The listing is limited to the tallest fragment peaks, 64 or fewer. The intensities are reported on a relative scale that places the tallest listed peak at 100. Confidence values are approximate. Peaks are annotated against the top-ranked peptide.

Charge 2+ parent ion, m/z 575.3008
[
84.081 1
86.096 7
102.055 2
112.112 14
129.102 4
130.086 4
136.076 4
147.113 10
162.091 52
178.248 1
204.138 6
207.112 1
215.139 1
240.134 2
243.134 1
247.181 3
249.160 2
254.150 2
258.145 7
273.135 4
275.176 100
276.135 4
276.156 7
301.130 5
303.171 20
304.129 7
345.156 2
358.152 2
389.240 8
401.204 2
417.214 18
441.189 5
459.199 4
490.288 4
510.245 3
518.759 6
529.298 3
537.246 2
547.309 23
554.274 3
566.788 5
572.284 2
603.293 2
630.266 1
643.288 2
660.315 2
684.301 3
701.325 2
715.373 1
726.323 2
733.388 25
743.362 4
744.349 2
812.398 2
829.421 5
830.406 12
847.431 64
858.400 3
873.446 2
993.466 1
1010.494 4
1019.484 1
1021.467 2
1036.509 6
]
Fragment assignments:
mz,ion
147.113,y1 +K
276.156,y2 +E
389.240,y3 +L
490.288,y4 +T
547.309,y5 +G
733.388,y6 +W
847.431,y7 +N
1010.494,y8 +Y
303.171,b2 +(+26)-IY
417.214,b3 +N
603.293,b4 +W
660.315,b5 +G
129.102,y1-H2O
130.086,y1-NH3
258.145,y2-H2O
529.298,y5-H2O
715.373,y6-H2O
829.421,y7-H2O
830.406,y7-NH3
993.466,y8-NH3
643.288,b5-NH3
112.112,a1
275.176,a2
566.788,p-NH3++
215.139,internal TL
243.134,internal LE
273.135,internal NW-CO
301.130,internal NW
345.156,internal WGT
358.152,internal NWG
401.204,internal GTLE
459.199,internal NWGT
84.081,imm K-NH3
86.096,imm L/I
102.055,imm E
136.076,imm Y
Leading candidate: (+26)-IYNWGTLEK (0.35)
Measured neutral mass: 1148.587 Da

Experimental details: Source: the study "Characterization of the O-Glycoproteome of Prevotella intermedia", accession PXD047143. Source organism: Prevotella intermedia ATCC 25611 = DSM 20706. Sample conditions: strain: ATCC 25611. The peptides come from proteins digested with trypsin. Measurements were performed with Orbitrap Fusion Lumos as the instrument.